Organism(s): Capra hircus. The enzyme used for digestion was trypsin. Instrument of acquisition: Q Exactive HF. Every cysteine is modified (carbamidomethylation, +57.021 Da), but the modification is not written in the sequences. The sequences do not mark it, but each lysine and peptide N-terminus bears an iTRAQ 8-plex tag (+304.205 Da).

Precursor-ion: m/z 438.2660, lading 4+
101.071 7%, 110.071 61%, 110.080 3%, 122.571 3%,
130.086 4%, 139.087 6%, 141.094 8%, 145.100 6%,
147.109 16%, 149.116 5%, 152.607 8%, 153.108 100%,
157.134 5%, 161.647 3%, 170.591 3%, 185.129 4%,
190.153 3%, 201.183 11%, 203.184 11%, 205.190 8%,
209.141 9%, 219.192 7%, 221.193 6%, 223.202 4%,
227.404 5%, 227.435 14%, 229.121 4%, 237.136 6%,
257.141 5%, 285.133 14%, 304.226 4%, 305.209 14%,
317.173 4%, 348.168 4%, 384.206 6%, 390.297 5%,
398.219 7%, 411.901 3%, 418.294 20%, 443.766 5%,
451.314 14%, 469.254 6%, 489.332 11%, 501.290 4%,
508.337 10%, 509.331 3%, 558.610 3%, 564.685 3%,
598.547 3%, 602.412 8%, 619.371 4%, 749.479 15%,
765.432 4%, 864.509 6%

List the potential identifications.
LALFHVEQGK, very strong

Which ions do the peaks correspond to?
451.31	y(1)
508.34	y(2)
765.43	y(4)
864.51	y(5)
501.29	y(6)++
418.29	b(1)
489.33	b(2)
602.41	b(3)
749.48	b(4)
443.77	b(5)++
619.37	y(3)-NH3
390.30	a(1)
398.22	LFH internal
469.25	ALFH internal
101.07	immonium Q
110.07	immonium H
305.21	tag ion